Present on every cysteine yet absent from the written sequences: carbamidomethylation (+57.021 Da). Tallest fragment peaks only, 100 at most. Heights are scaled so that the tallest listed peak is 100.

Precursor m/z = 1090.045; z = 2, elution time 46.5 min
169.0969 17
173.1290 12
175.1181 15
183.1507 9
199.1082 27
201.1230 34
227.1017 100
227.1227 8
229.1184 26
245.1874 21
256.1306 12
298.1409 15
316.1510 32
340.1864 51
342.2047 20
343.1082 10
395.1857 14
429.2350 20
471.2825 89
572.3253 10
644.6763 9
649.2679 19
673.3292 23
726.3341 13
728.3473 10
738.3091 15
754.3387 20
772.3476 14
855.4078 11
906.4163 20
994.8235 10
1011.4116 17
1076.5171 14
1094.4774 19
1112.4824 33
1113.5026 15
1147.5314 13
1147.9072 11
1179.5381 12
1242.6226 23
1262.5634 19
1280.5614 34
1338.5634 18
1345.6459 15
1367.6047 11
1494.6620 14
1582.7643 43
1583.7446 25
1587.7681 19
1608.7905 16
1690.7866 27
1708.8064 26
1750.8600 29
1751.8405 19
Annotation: a2 201.1230 | b2 229.1184 | y2 245.1874 | int. SPA 256.1306 | int. APE 298.1409 | int. DIS 316.1510 | int. PEL 340.1864 | b3 342.2047 | b4 429.2350 | y4 471.2825 | y5 572.3253 | int. PHYCLT 772.3476 | y10 1242.6226 | b13 1494.6620 | y13 1582.7643 | b15-18 1690.7866 | b15 1708.8064 | y15 1750.8600
Candidate: IDISPAPENPHYCLTPELL - 0.99
PTMs: only the fixed ones | Calculated monoisotopic mass: 2178.0667 Da | Bond coverage: 9 of 18 | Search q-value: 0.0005 | Observed mass: 2178.075 Da | Specificity: one end was not made by the enzyme

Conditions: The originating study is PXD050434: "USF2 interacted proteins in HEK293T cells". In terms of species, the sample is from Homo sapiens. Sample details: strain: HEK293T; material: cells; genotype: overexpression of GFP-USF2; treatment: GFP-Trap pull-down (bait GFP-USF2); extract: GFP-Trap eluate. Proteolysis: trypsin. The peptide ions were fragmented by HCD; the mass spectrometer was Orbitrap Exploris 240.